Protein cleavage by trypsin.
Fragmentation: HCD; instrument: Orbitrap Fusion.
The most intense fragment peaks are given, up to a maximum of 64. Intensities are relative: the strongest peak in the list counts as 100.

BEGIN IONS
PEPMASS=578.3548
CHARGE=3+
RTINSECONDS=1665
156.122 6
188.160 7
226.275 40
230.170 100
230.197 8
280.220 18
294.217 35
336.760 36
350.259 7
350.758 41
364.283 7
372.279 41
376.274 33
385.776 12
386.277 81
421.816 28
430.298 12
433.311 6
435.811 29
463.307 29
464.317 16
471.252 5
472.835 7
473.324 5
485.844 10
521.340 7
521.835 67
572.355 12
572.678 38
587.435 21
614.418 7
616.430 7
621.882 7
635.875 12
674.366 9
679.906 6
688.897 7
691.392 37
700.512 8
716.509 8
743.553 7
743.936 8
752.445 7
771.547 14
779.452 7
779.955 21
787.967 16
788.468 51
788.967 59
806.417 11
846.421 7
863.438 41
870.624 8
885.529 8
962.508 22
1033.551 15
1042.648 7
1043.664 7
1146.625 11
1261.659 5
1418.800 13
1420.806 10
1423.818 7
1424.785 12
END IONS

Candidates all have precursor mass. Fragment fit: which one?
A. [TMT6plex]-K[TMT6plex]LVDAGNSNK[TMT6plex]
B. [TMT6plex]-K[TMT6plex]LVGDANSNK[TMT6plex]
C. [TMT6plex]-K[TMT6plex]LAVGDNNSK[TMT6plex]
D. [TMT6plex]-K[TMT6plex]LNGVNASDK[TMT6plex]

Best fit: C

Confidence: high
Ions assigned: 376.274 y1 | 463.307 y2 | 691.392 y4 | 806.417 y5 | 863.438 y6 | 962.508 y7 | 1033.551 y8 | 1146.625 y9 | 294.217 b1 2+ | 700.512 b2 | 350.758 b2 2+ | 771.547 b3 | 386.277 b3 2+ | 870.624 b4 | 435.811 b4 2+ | 464.317 b5 2+ | 521.835 b6 2+ | 635.875 b8 2+ | 674.366 y4-NH3 | 846.421 y6-NH3 | 743.553 a3 | 572.355 prec-H2O 3+ | 572.678 prec-NH3 3+ | 230.170 cleaved tag